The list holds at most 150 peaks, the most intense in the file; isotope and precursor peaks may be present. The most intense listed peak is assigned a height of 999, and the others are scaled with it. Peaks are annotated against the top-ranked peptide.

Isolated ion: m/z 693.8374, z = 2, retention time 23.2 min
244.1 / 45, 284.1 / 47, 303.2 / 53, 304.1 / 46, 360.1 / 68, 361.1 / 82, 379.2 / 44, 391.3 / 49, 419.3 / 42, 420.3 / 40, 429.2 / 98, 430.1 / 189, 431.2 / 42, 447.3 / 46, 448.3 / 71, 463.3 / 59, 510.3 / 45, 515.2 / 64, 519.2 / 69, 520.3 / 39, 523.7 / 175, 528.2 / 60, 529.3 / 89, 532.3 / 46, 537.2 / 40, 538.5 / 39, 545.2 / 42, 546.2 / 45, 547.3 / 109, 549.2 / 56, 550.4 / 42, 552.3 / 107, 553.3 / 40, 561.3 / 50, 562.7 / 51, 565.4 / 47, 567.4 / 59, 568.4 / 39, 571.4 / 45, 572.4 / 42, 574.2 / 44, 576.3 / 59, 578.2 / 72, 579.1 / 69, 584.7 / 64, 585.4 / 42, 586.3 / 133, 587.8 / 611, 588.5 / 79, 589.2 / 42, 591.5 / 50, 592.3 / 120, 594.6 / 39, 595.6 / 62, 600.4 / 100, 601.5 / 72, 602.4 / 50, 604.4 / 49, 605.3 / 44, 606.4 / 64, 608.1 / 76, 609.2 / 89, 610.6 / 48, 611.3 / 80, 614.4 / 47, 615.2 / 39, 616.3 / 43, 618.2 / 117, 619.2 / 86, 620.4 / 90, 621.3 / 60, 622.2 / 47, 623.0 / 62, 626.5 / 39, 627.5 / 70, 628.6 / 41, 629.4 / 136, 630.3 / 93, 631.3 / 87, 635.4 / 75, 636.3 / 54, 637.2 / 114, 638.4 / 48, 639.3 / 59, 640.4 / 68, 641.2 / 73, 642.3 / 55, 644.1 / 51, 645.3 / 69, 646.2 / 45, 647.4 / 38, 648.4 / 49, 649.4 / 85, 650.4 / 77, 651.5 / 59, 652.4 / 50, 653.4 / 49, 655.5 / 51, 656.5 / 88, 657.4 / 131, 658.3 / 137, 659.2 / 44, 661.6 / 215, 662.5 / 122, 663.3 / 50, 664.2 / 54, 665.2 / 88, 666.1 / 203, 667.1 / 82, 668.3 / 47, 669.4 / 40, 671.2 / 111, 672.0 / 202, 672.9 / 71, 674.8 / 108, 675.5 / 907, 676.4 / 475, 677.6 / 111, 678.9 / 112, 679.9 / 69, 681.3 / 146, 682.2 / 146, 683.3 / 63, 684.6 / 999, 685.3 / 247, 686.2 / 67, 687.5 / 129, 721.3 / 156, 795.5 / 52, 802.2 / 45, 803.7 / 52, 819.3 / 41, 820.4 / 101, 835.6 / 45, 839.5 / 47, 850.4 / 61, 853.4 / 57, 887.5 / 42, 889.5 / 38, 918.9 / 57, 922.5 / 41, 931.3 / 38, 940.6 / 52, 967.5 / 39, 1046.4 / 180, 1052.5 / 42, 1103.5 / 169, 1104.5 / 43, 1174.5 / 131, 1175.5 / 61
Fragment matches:
b3	284.1
y3	463.3
y8^2+	523.7
y9^2+	552.3
b6	567.4
y4-H2O	574.2
y10^2+	587.8
y4	592.3
y11^2+	637.2
b7-H2O	648.4
parent-H2O^2+	684.6
y5	721.3
y6	820.4
y8	1046.4
b10	1052.5
y9	1103.5
y9 M+1	1104.5
y10	1174.5
y10 M+1	1175.5
Putative peptide: LVAGPEVEEQC[Carbamidomethyl]R, probability 99%
Elemental formula: C57H95N17O21S | Theoretical neutral mass: 1385.6609 Da | Matched intensity: 24% | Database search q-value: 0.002 | Observed mass: 1385.660 Da

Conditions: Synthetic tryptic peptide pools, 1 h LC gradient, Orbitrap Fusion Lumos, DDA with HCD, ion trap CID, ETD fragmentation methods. Conditions of this sample: run type: standard; material: synthetic tryptic peptide pool. The fragmentation method was CID. MS2 resolution: low (0.5 m/z tolerance). These are synthetic peptides, not a digest.